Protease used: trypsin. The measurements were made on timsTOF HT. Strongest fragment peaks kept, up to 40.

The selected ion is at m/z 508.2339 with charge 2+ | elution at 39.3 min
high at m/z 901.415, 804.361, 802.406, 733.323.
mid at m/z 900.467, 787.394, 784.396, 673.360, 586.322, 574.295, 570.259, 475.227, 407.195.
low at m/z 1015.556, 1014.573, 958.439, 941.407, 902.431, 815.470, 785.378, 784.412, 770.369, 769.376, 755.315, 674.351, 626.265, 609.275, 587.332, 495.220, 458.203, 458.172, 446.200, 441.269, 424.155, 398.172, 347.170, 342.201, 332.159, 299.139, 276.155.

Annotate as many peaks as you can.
{"y2 +EK": 276.155, "y3 +M": 407.195, "y4 +Y": 570.259, "y5 +Y": 733.323, "y6 +A": 804.361, "y7 +P": 901.415, "y8 +G": 958.439, "b5": 446.200, "y8-NH3": 941.407, "internal-PAY": 332.159, "internal-AYY": 398.172, "internal-YME": 424.155, "internal-YYM": 458.172, "internal-PAYYM": 626.265}

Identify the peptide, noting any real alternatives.
GGPAYYMEK (99%)

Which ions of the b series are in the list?
b5.

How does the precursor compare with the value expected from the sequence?
Error +5.1 ppm vs. calculated m/z 508.2313.

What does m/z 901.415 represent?
m/z 901.415, ion y7, the last 7 residues (PAYYMEK), charge 1+.

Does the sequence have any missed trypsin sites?
No site was missed.